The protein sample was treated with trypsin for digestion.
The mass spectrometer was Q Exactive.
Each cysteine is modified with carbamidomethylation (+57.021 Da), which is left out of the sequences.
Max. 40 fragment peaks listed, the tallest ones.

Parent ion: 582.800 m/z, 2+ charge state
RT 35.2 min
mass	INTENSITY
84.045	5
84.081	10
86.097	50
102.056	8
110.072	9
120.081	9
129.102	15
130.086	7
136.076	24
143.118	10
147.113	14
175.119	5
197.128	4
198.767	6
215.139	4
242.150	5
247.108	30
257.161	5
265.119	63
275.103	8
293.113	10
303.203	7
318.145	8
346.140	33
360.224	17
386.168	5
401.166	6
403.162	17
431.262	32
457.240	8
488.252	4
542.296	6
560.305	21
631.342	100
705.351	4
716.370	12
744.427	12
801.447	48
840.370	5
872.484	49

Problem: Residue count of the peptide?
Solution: 12 residues in total.

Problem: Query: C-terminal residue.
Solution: Residue: lysine (K).

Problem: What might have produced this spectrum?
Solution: EYAGIAEAGGVK (0.99)

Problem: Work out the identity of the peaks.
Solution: y1 (147.113), y3 (303.203), y4 (360.224), y5 (431.262), y6 (560.305), y7 (631.342), y8 (744.427), y9 (801.447), y10 (872.484), b2 (293.113), y1-H2O (129.102), y1-NH3 (130.086), y6-H2O (542.296), b2-H2O (275.103), b3-H2O (346.140), b4-H2O (403.162), a1 (102.056), a2 (265.119), internal-AGI (242.150), immonium E-H2O (84.045), immonium K-NH3 (84.081), immonium L/I (86.097), immonium Y (136.076)

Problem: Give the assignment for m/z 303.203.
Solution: m/z 303.203, ion y3, the last 3 residues (GVK), charge 1+.

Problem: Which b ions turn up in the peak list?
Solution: b2.